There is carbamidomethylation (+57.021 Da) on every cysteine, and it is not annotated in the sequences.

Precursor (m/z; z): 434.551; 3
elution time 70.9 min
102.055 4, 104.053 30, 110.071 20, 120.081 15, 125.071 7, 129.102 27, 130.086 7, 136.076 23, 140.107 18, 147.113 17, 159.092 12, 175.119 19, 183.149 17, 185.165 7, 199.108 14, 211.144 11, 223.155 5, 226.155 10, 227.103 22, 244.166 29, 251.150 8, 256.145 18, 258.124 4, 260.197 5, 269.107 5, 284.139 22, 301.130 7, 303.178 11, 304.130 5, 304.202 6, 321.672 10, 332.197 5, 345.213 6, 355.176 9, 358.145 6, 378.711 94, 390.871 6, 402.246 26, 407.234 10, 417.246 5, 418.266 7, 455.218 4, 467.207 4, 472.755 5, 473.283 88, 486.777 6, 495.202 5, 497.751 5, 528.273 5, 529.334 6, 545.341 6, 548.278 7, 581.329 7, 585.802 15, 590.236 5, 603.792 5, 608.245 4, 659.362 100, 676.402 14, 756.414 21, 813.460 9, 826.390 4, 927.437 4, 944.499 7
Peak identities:
102.055,immonium E
104.053,immonium M
110.071,immonium H
120.081,immonium F
129.102,y1-H2O
130.086,y1-NH3
147.113,y1
226.155,y2-H2O
244.166,y2
345.213,y3
358.145,b3
390.871,y9+++
407.234,y6++
472.755,y7++
495.202,int. PEMH
528.273,y8-H2O++
529.334,y4
585.802,y9++
676.402,y5
813.460,y6
826.390,int. PEMHFK(prop)
944.499,y7
Ranked matches:
1) MPEMHFK(prop)TPK, 90%
Mods: propionylation on K7; Elemental formula: C59H92N14O15S2; Calculated mass: 1300.6308 Da; Share of listed intensity explained: 28%; Backbone bonds with an ion: 8 of 9; Order taken from the database: P2-E3

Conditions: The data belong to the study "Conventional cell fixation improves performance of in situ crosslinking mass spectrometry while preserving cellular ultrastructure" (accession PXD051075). Species in the dataset: Escherichia coli and Homo sapiens. The digestion used trypsin. The instrument in this experiment was Orbitrap Eclipse; ions were fragmented by HCD.